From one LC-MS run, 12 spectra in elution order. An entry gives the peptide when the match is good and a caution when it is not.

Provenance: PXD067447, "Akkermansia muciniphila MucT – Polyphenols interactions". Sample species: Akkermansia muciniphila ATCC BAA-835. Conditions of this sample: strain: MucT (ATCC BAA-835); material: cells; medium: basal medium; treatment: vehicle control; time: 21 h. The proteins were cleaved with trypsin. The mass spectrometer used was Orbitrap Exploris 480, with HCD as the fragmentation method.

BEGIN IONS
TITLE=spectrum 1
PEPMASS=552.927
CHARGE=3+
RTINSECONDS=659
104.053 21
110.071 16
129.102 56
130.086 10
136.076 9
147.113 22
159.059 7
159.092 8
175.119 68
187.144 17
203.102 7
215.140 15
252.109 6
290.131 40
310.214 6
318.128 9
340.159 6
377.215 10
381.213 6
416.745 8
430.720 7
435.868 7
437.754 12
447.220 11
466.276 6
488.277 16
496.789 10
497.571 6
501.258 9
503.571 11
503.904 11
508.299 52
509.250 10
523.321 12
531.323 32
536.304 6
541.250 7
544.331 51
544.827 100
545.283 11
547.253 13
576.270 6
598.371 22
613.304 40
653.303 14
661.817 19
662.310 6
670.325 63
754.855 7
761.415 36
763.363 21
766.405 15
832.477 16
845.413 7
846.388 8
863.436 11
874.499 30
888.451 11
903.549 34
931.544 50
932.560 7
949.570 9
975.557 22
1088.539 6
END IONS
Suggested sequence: MWNHLDRQGGGSGGGK
Certainty: high, 90%
Bonds covered: 7 of 15
Protein match: GTPase HflX (hflX, B2UPE7)
Location: 145-160
Taxon: Akkermansia muciniphila
Peak labels: 104.05 imm. M | 110.07 imm. H | 129.10 y1-H2O | 130.09 y1-NH3 | 147.11 y1 | 159.09 imm. W | 290.13 a2 | 318.13 b2 | 430.72 y10^2 | 447.22 y14^3 | 541.25 b8^2 | 547.25 prec-NH3^3 | 576.27 y8 | 613.30 y13^2 | 661.82 y14-NH3^2 | 670.33 y14^2 | 754.86 y15-NH3^2 | 763.36 y15^2 | 1088.54 y12

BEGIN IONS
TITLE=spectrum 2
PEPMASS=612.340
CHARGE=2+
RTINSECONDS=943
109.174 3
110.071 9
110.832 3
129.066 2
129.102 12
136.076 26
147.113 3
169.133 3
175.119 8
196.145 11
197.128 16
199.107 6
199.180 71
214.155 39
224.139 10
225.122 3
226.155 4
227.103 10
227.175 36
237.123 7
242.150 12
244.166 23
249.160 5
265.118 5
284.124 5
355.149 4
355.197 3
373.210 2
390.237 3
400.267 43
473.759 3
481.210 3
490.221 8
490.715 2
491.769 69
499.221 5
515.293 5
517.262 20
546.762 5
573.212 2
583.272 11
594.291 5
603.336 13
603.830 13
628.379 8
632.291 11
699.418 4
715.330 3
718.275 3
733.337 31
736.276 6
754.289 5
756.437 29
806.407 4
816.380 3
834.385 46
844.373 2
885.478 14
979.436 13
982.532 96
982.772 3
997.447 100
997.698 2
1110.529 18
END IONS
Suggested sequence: QLPEGALDPKR
Certainty: very high, 99%
Bonds covered: 8 of 10
Protein match: Signal recognition particle protein (ffh, B2UPS9)
Location: 360-370
Taxon: Akkermansia muciniphila
Peak labels: 175.12 y1 | 214.16 a2 | 224.14 b2-H2O | 225.12 b2-NH3 | 242.15 b2 | 284.12 internal-PEG | 400.27 y3 | 491.77 y9^2 | 515.29 y4 | 583.27 internal-PEGALD | 603.34 prec-H2O^2 | 603.83 prec-NH3^2 | 628.38 y5 | 699.42 y6 | 756.44 y7 | 806.41 b8-H2O | 885.48 y8 | 982.53 y9
Likely interfering peptide: ILYTTDGSEPK (2+), giving 147.11 y1 | 227.18 b2 | 244.17 y2 | 373.21 y3 | 390.24 b3 | 517.26 y5 | 632.29 y6 | 733.34 y7 | 834.39 y8 | 997.45 y9 | 1110.53 y10

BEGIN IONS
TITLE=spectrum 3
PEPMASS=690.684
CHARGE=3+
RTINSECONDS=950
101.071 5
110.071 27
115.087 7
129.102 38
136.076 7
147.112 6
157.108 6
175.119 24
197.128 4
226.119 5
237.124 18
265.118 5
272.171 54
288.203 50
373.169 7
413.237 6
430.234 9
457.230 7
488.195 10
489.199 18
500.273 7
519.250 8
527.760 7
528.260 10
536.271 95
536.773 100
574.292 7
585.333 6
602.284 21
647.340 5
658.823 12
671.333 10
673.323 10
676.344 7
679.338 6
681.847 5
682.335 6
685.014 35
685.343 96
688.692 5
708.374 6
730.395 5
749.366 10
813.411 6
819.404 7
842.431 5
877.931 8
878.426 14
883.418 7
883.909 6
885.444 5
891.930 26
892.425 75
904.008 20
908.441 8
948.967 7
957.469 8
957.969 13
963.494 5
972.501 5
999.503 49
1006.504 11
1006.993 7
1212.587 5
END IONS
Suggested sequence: RVSQMTRPDHISNMEIR
Certainty: high, 90%
Bonds covered: 6 of 16
Protein match: ATPase AAA-2 domain protein (Amuc_0059, B2ULB6)
Location: 432-448
Taxon: Akkermansia muciniphila
Peak labels: 101.07 imm. Q | 110.07 imm. H | 157.11 y1-H2O | 175.12 y1 | 288.20 y2 | 430.23 b7^2 | 527.76 b9-NH3^2 | 536.27 b9^2 | 536.77 b9^2+i | 685.01 prec-NH3^3 | 685.34 b6-H2O | 749.37 y6 | 842.43 b7-NH3 | 891.93 b15^2 | 957.47 y16^2 | 957.97 y16^2+i | 999.50 y8

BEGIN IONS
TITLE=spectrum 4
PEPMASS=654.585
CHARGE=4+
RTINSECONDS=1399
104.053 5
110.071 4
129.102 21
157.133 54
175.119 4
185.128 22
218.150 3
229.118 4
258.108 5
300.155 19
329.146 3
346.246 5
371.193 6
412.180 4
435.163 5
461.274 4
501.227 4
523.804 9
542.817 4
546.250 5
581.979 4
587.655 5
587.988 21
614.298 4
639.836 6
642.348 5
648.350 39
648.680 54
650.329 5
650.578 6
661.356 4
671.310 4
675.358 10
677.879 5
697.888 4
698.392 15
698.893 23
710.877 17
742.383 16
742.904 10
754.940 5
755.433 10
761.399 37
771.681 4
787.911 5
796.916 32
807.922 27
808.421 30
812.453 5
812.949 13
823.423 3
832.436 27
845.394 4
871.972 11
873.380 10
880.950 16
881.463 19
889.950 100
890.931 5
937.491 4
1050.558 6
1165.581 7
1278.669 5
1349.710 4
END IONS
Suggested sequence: ARGEAEGAMKMEIARQEVNANLAR
Certainty: high, 90%
Bonds covered: 6 of 23
Protein match: Band 7 protein (Amuc_1175, B2URB5)
Location: 245-268
Taxon: Akkermansia muciniphila
Peak labels: 104.05 imm. M | 175.12 y1 | 650.33 prec-NH3^4 | 650.58 prec-NH3^4+i | 671.31 b7 | 677.88 y12^2 | 807.92 y14^2 | 845.39 a9 | 871.97 y15^2 | 873.38 b9 | 937.49 y16^2
Likely interfering peptide: ALDAATAALDNKFAEDKAK (3+), giving 185.13 b2 | 218.15 y2 | 300.16 b3 | 346.25 y3 | 371.19 b4 | 461.27 y4 | 661.36 y6 | 808.42 y7 | 1050.56 y9 | 1165.58 y10 | 1278.67 y11 | 1349.71 y12

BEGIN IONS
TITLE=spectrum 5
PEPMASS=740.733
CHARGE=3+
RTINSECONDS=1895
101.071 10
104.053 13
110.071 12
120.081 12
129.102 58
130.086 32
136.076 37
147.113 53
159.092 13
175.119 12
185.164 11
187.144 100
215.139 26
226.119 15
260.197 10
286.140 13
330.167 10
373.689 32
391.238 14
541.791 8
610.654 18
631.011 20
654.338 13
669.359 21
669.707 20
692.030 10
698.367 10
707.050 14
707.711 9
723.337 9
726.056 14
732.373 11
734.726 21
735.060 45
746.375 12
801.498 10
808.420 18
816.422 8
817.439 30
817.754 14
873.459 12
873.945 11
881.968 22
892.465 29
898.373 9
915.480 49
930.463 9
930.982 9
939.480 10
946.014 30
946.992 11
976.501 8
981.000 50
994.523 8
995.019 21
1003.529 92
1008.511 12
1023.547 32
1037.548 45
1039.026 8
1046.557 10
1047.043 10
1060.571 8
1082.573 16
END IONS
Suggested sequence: TLDKEIRTWTSLRNDMIK
Certainty: high, 90%
Bonds covered: 8 of 17
Protein match: Uncharacterized protein (Amuc_1230, B2URH0)
Location: 44-61
Taxon: Akkermansia muciniphila
Peak labels: 104.05 imm. M | 129.10 y1-H2O | 130.09 y1-NH3 | 147.11 y1 | 159.09 imm. W | 187.14 a2 | 215.14 b2 | 260.20 y2 | 330.17 b3 | 391.24 y3 | 631.01 y15^3 | 669.36 y16^3 | 707.05 y17^3 | 734.73 prec-H2O^3 | 735.06 prec-NH3^3 | 817.44 y13^2 | 873.46 y14-NH3^2 | 881.97 y14^2 | 915.48 b15^2 | 946.01 y15^2 | 981.00 b16^2 | 994.52 y16-H2O^2 | 995.02 y16-NH3^2 | 1003.53 y16^2 | 1037.55 b17^2

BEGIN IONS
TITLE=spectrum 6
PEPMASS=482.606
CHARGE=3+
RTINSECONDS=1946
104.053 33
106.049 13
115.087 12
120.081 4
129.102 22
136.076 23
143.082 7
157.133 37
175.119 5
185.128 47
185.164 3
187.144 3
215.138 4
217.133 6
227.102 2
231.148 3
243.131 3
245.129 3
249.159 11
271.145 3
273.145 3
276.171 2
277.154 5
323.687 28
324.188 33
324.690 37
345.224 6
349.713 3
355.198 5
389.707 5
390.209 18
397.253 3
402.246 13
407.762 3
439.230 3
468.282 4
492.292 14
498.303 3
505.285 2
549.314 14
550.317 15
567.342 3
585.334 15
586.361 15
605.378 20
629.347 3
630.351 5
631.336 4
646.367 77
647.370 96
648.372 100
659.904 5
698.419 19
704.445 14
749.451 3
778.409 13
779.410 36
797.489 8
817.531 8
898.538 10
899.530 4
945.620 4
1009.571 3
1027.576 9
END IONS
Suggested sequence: AAYLETVLSTHLK
Certainty: high, 90%
Bonds covered: 8 of 12
Protein match: Tetratricopeptide TPR_2 repeat protein (Amuc_0025, B2UL83)
Location: 533-545
Taxon: Akkermansia muciniphila
Peak labels: 115.09 a2 | 129.10 y1-H2O | 136.08 imm. Y | 143.08 b2 | 349.71 y6^2 | 397.25 y3 | 498.30 y4 | 505.29 y9-H2O^2 | 585.33 y5 | 698.42 y6 | 797.49 y7 | 898.54 y8 | 1009.57 y9-H2O | 1027.58 y9
Likely interfering peptide: KFPEKLVLFLGR (3+), giving 175.12 y1 | 276.17 b2 | 345.22 y3 | 492.29 y4 | 605.38 y5 | 704.45 y6 | 817.53 y7 | 945.62 y8

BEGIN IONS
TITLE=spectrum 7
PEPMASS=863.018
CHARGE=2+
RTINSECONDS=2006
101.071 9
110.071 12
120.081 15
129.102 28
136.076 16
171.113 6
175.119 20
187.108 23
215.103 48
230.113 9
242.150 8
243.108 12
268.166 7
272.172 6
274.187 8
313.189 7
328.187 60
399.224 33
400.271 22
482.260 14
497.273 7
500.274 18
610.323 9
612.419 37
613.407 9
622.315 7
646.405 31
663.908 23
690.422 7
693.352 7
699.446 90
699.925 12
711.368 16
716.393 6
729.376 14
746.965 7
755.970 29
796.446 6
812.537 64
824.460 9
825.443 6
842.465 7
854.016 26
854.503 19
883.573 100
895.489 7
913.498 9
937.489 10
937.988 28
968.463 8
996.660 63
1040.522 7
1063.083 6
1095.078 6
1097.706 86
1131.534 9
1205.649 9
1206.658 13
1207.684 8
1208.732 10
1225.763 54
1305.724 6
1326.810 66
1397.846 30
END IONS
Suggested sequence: DVLATQTLALSPLKVR
Certainty: very high, 99%
Bonds covered: 12 of 15
Protein match: 3-isopropylmalate dehydratase large subunit (leuC, B2UPW8)
Location: 151-166
Taxon: Akkermansia muciniphila
Peak labels: 101.07 imm. Q | 175.12 y1 | 187.11 a2 | 215.10 b2 | 230.11 internal-TQ | 274.19 y2 | 328.19 b3 | 399.22 b4 | 482.26 b5-H2O | 500.27 b5 | 610.32 b6-H2O | 612.42 y5 | 663.91 y12^2 | 690.42 y13-H2O^2 | 699.45 y6 | 711.37 b7-H2O | 729.38 b7 | 746.97 y14-H2O^2 | 755.97 y14^2 | 812.54 y7 | 842.47 b8 | 854.02 prec-H2O^2 | 854.50 prec-NH3^2 | 883.57 y8 | 895.49 b9-H2O | 913.50 b9 | 996.66 y9 | 1097.71 y10 | 1208.73 y11-NH3 | 1225.76 y11 | 1326.81 y12 | 1397.85 y13
Likely interfering peptide: VAAAVETSDKEAAAAAYNTFSSAVDK (3+), giving 171.11 b2 | 242.15 b3 | 313.19 b4 | 968.46 y9 | 1131.53 y10

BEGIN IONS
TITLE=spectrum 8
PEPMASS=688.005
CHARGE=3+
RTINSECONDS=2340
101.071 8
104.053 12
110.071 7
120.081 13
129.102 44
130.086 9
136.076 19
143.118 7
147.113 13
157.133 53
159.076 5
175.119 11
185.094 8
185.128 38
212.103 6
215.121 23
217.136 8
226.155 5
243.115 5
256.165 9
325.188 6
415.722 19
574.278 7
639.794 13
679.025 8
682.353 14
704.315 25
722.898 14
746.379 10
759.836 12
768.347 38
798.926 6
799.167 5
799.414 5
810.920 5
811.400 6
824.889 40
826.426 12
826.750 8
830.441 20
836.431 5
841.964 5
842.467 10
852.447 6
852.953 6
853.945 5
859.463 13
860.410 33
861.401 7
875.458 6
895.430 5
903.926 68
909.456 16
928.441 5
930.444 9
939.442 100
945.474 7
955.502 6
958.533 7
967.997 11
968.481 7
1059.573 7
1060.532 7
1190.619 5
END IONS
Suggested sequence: ALASALQEMMADGGAQWRR
Certainty: very high, 99%
Bonds covered: 11 of 18
Protein match: Monogalactosyldiacylglycerol synthase (Amuc_0973, B2UQS0)
Location: 327-345
Taxon: Akkermansia muciniphila
Peak labels: 101.07 imm. Q | 104.05 imm. M | 157.13 a2 | 159.08 internal-AS | 175.12 y1 | 185.13 b2 | 256.17 b3 | 325.19 b4-H2O | 415.72 y7^2 | 574.28 y10^2 | 639.79 y11^2 | 704.32 y12^2 | 759.84 y13-NH3^2 | 768.35 y13^2 | 824.89 y14^2 | 830.44 y7 | 860.41 y15^2 | 903.93 y16^2 | 928.44 y8-NH3 | 930.44 y17-H2O^2 | 939.44 y17^2 | 945.47 y8

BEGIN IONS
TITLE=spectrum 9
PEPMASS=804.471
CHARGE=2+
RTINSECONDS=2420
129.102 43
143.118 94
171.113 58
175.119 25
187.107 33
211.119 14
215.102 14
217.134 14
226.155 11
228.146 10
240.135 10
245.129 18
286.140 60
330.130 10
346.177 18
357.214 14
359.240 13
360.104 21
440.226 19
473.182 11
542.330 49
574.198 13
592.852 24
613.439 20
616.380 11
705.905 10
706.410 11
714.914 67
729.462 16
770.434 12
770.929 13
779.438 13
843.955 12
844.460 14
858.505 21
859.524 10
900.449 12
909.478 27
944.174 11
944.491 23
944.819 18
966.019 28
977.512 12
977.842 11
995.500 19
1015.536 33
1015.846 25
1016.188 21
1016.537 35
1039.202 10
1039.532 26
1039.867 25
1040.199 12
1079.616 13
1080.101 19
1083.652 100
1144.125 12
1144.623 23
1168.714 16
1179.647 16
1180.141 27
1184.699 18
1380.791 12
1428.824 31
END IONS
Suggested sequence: ARPDMIVPDLLVLR
Certainty: high, 90%
Bonds covered: 4 of 13
Protein match: phosphoglycolate phosphatase (Amuc_1462, B2UL11)
Location: 188-201
Taxon: Akkermansia muciniphila
Peak labels: 175.12 y1 | 211.12 b2-NH3 | 228.15 b2 | 440.23 b4 | 613.44 y5 | 995.50 b9 | 1168.71 y10 | 1380.79 y12
Likely interfering peptide: VADVDDELAEKVLMEEPFTPKELKEAIR (4+), giving 171.11 b2 | 286.14 b3 | 359.24 y3 | 616.38 y5 | 729.46 y6 | 858.51 y7 | 1083.65 y9 | 1184.70 y10 | 1428.82 y12

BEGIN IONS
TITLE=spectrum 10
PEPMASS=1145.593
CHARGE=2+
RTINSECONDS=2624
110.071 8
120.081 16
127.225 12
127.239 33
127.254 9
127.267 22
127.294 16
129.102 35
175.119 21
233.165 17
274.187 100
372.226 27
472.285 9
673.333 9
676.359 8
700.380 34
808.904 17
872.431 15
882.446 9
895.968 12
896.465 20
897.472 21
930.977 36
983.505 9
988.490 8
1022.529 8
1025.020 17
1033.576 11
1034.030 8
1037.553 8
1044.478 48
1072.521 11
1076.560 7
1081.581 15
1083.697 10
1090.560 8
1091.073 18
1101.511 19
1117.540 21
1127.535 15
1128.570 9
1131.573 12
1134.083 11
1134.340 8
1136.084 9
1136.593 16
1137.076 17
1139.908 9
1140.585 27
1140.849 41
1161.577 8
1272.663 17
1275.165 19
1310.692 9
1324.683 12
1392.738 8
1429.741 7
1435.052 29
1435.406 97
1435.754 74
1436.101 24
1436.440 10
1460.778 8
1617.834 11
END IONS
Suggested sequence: AGGPNYLTMLGSWEEKALPQK
Certainty: low, 60%
Alternatives: another sequence or form, low, 40%
Peak labels: 129.10 y1-H2O | 372.23 y3 | 673.33 b7 | 1137.08 prec-NH3^2 | 1272.66 y11 | 1617.83 y14

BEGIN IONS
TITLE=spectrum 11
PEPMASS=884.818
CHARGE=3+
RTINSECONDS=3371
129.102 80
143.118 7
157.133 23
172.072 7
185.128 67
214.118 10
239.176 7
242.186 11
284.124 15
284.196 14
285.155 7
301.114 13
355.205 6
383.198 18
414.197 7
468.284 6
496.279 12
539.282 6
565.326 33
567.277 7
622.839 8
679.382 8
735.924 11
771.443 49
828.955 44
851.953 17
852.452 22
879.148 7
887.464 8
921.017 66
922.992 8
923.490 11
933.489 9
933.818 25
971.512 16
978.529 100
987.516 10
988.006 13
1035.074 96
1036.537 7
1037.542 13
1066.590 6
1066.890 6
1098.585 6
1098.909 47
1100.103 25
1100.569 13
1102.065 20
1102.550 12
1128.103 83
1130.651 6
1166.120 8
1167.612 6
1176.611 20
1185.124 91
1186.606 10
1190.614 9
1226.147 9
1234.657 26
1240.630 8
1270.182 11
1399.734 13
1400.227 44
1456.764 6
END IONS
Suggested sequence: IAVNGELDALDALLDSSVRLLGQGGR
Certainty: very high, 99%
Bonds covered: 13 of 25
Protein match: Ribosomal RNA small subunit methyltransferase H (rsmH, B2UPL0)
Location: 420-445
Taxon: Akkermansia muciniphila
Peak labels: 157.13 a2 | 172.07 internal-NG | 185.13 b2 | 214.12 internal-VN | 284.20 b3 | 285.16 internal-AVN | 301.11 internal-NGE | 414.20 internal-NGEL | 565.33 y11^2 | 567.28 b6-NH3 | 622.84 y12^2 | 679.38 y13^2 | 735.92 y14^2 | 771.44 y15^2 | 828.96 y16^2 | 879.15 prec-NH3^3 | 921.02 y18^2 | 978.53 y19^2 | 1035.07 y20^2 | 1128.10 y22^2 | 1176.61 y23-NH3^2 | 1185.12 y23^2 | 1226.15 y24-NH3^2 | 1234.66 y24^2 | 1270.18 y25^2

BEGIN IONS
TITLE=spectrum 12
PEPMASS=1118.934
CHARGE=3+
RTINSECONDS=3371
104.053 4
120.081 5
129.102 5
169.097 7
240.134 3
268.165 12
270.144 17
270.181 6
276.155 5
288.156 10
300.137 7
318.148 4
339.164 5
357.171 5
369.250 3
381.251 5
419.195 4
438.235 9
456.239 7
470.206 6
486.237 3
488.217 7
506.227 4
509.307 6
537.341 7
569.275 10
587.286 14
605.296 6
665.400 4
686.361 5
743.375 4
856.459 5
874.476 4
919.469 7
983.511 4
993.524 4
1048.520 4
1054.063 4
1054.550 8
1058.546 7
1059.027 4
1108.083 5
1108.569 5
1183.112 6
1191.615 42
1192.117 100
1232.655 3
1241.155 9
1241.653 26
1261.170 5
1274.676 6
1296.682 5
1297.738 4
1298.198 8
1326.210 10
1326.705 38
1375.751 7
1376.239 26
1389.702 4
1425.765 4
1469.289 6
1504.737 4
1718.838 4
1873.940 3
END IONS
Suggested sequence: TSVMSVVGLVPAVLQGVNVDDLLEGARLMDEK
Certainty: high, 90%
Bonds covered: 14 of 31
Protein match: Glucose-6-phosphate isomerase (pgi, B2UNS2)
Location: 232-263
Taxon: Akkermansia muciniphila
Peak labels: 104.05 imm. M | 129.10 y1-H2O | 268.17 internal-VPA | 270.14 b3-H2O | 270.18 internal-VGL | 276.16 y2 | 288.16 b3 | 300.14 internal-SVM-H2O | 318.15 internal-SVM | 369.25 internal-VVGL | 381.25 internal-LVPA | 419.20 b4 | 488.22 b5-H2O | 506.23 b5 | 509.31 internal-PAVLQ | 587.29 b6-H2O | 605.30 b6 | 686.36 b7-H2O | 743.38 b8-H2O | 856.46 b9-H2O | 874.48 b9 | 919.47 y8 | 1048.52 y9 | 1183.11 y22-NH3^2 | 1191.62 y22^2 | 1192.12 y22^2+i | 1232.66 y23-NH3^2 | 1241.16 y23^2 | 1274.68 y11 | 1326.21 y25^2 | 1375.75 y26^2 | 1389.70 y12 | 1504.74 y13 | 1873.94 y17